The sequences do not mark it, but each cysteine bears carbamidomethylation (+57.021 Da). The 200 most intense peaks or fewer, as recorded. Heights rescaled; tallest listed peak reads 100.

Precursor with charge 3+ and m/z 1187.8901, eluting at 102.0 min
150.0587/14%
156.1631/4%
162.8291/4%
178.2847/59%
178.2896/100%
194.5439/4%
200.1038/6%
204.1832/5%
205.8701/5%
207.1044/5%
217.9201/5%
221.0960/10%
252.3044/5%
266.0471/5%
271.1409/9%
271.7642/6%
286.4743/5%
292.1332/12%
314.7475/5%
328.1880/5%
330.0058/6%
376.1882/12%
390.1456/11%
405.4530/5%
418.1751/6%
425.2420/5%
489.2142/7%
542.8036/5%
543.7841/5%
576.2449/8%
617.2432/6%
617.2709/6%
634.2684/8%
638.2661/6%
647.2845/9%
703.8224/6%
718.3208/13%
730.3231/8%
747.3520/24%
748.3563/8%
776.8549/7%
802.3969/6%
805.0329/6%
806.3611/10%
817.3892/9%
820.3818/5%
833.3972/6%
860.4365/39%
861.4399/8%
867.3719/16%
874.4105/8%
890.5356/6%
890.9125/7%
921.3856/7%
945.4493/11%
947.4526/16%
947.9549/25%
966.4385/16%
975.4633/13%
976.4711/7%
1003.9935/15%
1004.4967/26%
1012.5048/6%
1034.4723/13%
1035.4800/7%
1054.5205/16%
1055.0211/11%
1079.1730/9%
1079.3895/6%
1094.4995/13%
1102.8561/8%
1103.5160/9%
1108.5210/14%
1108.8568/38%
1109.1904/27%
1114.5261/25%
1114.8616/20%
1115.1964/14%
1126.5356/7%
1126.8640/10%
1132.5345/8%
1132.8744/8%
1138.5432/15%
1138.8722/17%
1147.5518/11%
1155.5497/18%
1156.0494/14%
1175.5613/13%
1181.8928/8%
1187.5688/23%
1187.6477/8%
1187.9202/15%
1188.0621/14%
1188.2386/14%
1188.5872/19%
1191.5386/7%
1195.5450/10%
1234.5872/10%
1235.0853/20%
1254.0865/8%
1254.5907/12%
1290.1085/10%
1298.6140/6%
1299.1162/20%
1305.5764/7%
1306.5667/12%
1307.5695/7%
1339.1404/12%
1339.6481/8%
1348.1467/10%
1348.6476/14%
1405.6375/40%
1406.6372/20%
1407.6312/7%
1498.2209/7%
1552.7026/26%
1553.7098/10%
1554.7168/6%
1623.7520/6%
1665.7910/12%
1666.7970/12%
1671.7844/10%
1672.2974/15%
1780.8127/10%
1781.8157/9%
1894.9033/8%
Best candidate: SGMNPFLLDSEDVFIDLLTDSGTGAVTQSMQAAM (99%)
Modified residues: none
Molecular formula: C152H241N37O55S3
Monoisotopic mass: 3560.6361 Da
Precursor mass error: +3.5 ppm
Intensity explained: 29%
Cleavages seen: 19 of 33
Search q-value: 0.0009
Protein's organism: Escherichia coli
Order not fixed by the main ion series: S1-N4, P5-F6, S10-E11, L17-G22, G24-A25, T27-Q28, S29-Q31
Ion assignments: [(150.0587, "y1"), (221.0960, "y2"), (292.1332, "y3"), (638.2661, "y6"), (867.3719, "y8"), (966.4385, "y9"), (1094.4995, "y11"), (1195.5450, "y12"), (390.1456, "b4"), (634.2684, "b6"), (747.3520, "b7"), (860.4365, "b8"), (975.4633, "b9"), (1191.5386, "b11"), (1306.5667, "b12"), (1405.6375, "b13"), (1552.7026, "b14"), (1665.7910, "b15"), (1780.8127, "b16"), (617.2432, "b6-NH3"), (730.3231, "b7-NH3"), (1181.8928, "prec-H2O+++"), (271.1409, "internal QAA"), (376.1882, "internal FID"), (418.1751, "internal SMQA"), (748.3563, "b7 iso1"), (861.4399, "b8 iso1"), (976.4711, "b9 iso1"), (1307.5695, "b12 iso1"), (1406.6372, "b13 iso1"), (1407.6312, "b13 iso2"), (1553.7098, "b14 iso1"), (1554.7168, "b14 iso2"), (1666.7970, "b15 iso1"), (1781.8157, "b16 iso1")]

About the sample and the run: The sample under study is from Escherichia coli. Conditions of this sample: fraction: peptide SEC fraction 5. Digestion enzyme: trypsin. Peptides were fragmented with HCD and the spectra were recorded on Orbitrap Fusion Lumos.